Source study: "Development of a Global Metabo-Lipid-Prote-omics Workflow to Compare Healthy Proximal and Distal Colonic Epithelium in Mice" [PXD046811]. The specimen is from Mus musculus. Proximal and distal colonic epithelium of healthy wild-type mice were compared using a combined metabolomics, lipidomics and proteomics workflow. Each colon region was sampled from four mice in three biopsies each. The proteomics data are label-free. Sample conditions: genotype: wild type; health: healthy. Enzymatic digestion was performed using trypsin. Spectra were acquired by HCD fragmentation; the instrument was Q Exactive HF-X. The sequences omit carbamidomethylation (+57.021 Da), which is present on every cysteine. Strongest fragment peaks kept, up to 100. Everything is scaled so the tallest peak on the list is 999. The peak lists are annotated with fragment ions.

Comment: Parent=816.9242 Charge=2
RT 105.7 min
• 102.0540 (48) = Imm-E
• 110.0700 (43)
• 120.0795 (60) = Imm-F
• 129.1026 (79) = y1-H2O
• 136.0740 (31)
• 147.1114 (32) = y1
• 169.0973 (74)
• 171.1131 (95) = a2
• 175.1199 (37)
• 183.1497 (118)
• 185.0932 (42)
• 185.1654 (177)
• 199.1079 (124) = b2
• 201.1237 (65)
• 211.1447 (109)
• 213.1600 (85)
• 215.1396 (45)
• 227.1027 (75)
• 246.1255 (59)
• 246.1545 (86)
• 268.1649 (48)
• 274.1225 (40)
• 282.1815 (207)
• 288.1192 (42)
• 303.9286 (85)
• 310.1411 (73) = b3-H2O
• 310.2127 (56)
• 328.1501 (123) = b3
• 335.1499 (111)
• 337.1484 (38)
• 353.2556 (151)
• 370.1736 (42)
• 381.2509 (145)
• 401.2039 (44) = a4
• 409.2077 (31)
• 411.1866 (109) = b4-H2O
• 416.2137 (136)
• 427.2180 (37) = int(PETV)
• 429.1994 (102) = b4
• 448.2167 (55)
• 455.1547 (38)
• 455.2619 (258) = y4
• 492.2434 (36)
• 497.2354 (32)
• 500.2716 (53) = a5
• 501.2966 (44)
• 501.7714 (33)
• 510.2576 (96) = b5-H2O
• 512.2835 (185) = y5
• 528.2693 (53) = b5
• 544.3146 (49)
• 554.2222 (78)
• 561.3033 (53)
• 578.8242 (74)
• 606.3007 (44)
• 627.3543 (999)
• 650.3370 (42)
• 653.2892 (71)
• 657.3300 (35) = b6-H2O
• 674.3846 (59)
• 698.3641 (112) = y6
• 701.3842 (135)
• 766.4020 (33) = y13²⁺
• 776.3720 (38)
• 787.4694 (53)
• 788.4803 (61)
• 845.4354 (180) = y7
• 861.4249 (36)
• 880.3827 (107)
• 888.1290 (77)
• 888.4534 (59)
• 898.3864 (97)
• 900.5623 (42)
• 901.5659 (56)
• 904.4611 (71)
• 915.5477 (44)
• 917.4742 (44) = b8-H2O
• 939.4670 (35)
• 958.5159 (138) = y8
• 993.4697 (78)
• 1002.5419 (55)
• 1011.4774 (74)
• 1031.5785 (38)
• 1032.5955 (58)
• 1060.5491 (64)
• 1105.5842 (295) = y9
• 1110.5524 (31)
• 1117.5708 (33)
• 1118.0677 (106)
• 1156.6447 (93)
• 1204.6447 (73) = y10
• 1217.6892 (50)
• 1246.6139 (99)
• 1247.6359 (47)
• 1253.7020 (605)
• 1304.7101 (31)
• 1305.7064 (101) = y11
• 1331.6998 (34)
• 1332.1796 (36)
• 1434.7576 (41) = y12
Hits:
* TPETVFIFWGPPNK (99%)
Monoisotopic mass: 1631.8348 Da
Share of listed intensity explained: 29%
Cleavages seen: 11 of 13
Source protein: Alpha-N-acetylgalactosaminide alpha-2,6-sialyltransferase 6 (St6galnac6, Q9JM95)
Residues: 175-188
Precursor neutral mass: 1631.834 Da
Probably mixed in: DDPSGQMLLLLSDAR [z=2] - 175.12 = y1; 246.15 = y2; 448.22 = y4; 561.30 = y5; 674.38 = y6; 787.47 = y7